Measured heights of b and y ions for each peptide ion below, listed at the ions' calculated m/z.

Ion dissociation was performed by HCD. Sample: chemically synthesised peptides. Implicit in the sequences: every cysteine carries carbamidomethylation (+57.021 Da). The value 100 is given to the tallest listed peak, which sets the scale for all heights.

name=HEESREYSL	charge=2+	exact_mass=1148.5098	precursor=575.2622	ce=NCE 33
110.071(100.0) <imm H>
132.102(3.6) <y(1)>
219.134(7.8) <y(2)>
267.109(38.1) <b(2)>
320.146(1.9) <b(5)++>
382.197(0.7) <y(3)>
384.667(7.8) <b(6)++>
396.151(3.2) <b(3)>
466.199(12.1) <b(7)++>
483.183(0.5) <b(4)>
509.715(16.7) <b(8)++>
639.284(1.1) <b(5)>
667.341(1.7) <y(5)>
754.373(20.7) <y(6)>
768.327(2.8) <b(6)>
883.416(68.4) <y(7)>
931.390(3.4) <b(7)>
1012.458(97.3) <y(8)>
1018.422(1.8) <b(8)>

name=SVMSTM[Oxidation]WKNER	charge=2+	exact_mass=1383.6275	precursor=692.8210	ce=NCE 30
175.119(29.5) <y(1)>
187.108(65.3) <b(2)>
304.162(8.1) <y(2)>
318.148(15.5) <b(3)>
405.180(3.7) <b(4)>
418.204(28.2) <y(3)>
440.211(4.7) <y(6)++>
490.735(11.7) <y(7)++>
534.251(41.5) <y(8)++>
546.299(26.8) <y(4)>
599.771(100.0) <y(9)++>
649.305(9.5) <y(10)++>
732.379(44.5) <y(5)>
879.414(19.1) <y(6)>
980.462(20.7) <y(7)>
1067.494(45.4) <y(8)>
1198.534(48.9) <y(9)>
1210.523(3.2) <b(10)>

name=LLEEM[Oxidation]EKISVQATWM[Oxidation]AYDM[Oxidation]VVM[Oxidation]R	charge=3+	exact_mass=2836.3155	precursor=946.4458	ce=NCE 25
175.119(23.8) <y(1)>
227.175(25.0) <b(2)>
322.154(33.1) <y(2)>
421.223(31.0) <y(3)>
520.291(26.8) <y(4)>
582.248(19.4) <y(9)++>
658.842(22.8) <b(11)++>
667.327(27.9) <y(5)>
675.288(43.3) <y(10)++>
694.361(41.4) <b(12)++>
744.884(27.7) <b(13)++>
761.339(29.0) <b(6)>
782.354(58.3) <y(6)>
889.434(20.9) <b(7)>
945.417(81.9) <y(7)>
1016.454(100.0) <y(8)>
1163.489(64.6) <y(9)>
1188.618(23.4) <b(10)>
1349.569(25.6) <y(10)>
1387.714(21.2) <b(12)>

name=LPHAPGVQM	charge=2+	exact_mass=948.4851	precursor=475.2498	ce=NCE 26
150.058(59.1) <y(1)>
211.144(1.4) <b(2)>
278.117(23.5) <y(2)>
336.695(10.5) <b(7)++>
348.203(5.5) <b(3)>
400.724(38.4) <b(8)++>
419.240(18.6) <b(4)>
531.260(10.5) <y(5)>
573.314(12.1) <b(6)>
602.297(2.0) <y(6)>
672.383(100.0) <b(7)>
739.356(1.7) <y(7)>
800.441(51.2) <b(8)>
836.408(7.2) <y(8)>

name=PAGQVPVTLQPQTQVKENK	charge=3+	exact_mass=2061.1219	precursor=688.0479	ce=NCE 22
169.097(8.7) <b(2)>
226.119(3.7) <b(3)>
261.156(6.8) <y(2)>
354.177(16.2) <b(4)>
453.246(46.9) <b(5)>
536.293(26.3) <y(9)++>
707.388(5.0) <y(12)++>
750.414(5.5) <b(8)>
805.449(100.0) <y(14)++>
854.983(18.5) <y(15)++>
947.523(28.3) <y(17)++>
983.042(6.3) <y(18)++>
991.557(9.5) <b(10)>
1071.579(24.9) <y(9)>

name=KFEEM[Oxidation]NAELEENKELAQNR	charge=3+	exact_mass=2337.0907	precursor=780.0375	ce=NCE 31
175.119(30.9) <y(1)>
276.171(8.7) <b(2)>
289.162(10.6) <y(2)>
398.171(7.4) <b(6)++>
405.213(12.8) <b(3)>
417.220(13.9) <y(3)>
429.743(8.9) <y(7)++>
433.689(7.5) <b(7)++>
486.765(10.4) <y(8)++>
488.258(52.4) <y(4)>
498.211(7.8) <b(8)++>
534.256(8.3) <b(4)>
551.286(7.7) <y(9)++>
601.342(77.0) <y(5)>
672.349(13.0) <y(11)++>
681.291(5.8) <b(5)>
730.384(100.0) <y(6)>
736.871(7.0) <y(12)++>
772.389(11.5) <y(13)++>
795.334(7.0) <b(6)>
829.411(17.7) <y(14)++>
858.479(26.4) <y(7)>
866.371(8.9) <b(7)>
869.385(11.4) <b(14)++>
967.450(12.5) <y(16)++>
972.522(28.6) <y(8)>
995.414(27.6) <b(8)>
1031.971(10.3) <y(17)++>
1101.565(29.8) <y(9)>
1105.505(14.0) <y(18)++>
1108.498(19.3) <b(9)>
1230.607(18.9) <y(10)>
1237.541(8.7) <b(10)>
1343.691(12.8) <y(11)>
1472.734(5.8) <y(12)>

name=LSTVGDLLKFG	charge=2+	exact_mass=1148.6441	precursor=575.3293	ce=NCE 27
201.123(68.7) <b(2)>
223.108(75.3) <y(2)>
302.171(19.7) <b(3)>
351.203(60.9) <y(3)>
401.239(9.7) <b(4)>
424.747(8.4) <y(8)++>
458.261(2.7) <b(5)>
464.279(22.7) <b(9)++>
464.287(22.7) <y(4)>
475.271(13.5) <y(9)++>
518.787(2.4) <y(10)++>
537.813(2.0) <b(10)++>
573.288(5.7) <b(6)>
577.371(14.3) <y(5)>
686.372(9.0) <b(7)>
692.398(13.9) <y(6)>
749.419(100.0) <y(7)>
799.456(8.3) <b(8)>
848.488(30.2) <y(8)>
927.551(8.1) <b(9)>
949.535(35.6) <y(9)>
1036.567(25.7) <y(10)>

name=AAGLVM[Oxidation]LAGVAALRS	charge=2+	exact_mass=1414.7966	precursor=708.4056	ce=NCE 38
106.050(1.3) <y(1)>
143.081(21.6) <b(2)>
200.103(86.4) <b(3)>
262.151(10.5) <y(2)>
313.187(45.8) <b(4)>
375.235(8.1) <y(3)>
412.255(16.4) <b(5)>
446.272(15.1) <y(4)>
502.781(1.0) <y(10)++>
517.309(31.8) <y(5)>
559.291(6.6) <b(6)>
616.378(11.7) <y(6)>
672.375(2.2) <b(7)>
673.399(83.8) <y(7)>
743.412(0.8) <b(8)>
744.436(100.0) <y(8)>
857.520(67.1) <y(9)>
899.502(1.5) <b(10)>
1004.556(25.9) <y(10)>
1103.624(10.8) <y(11)>

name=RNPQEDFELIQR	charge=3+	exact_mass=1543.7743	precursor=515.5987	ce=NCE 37
175.119(40.5) <y(1)>
184.606(2.0) <b(3)++>
208.634(2.4) <y(3)++>
248.635(4.7) <b(4)++>
265.176(1.7) <y(4)++>
271.151(58.6) <b(2)>
303.178(43.1) <y(2)>
313.156(3.5) <b(5)++>
368.204(5.4) <b(3)>
370.670(2.2) <b(6)++>
416.262(74.0) <y(3)>
444.204(0.4) <b(7)++>
496.263(46.0) <b(4)>
508.725(0.6) <b(8)++>
529.346(99.6) <y(4)>
625.305(19.5) <b(5)>
658.388(56.6) <y(5)>
740.332(100.0) <b(6)>
805.457(23.9) <y(6)>
887.401(14.2) <b(7)>
920.484(11.1) <y(7)>
1016.443(19.0) <b(8)>
1049.526(5.4) <y(8)>
1129.527(2.5) <b(9)>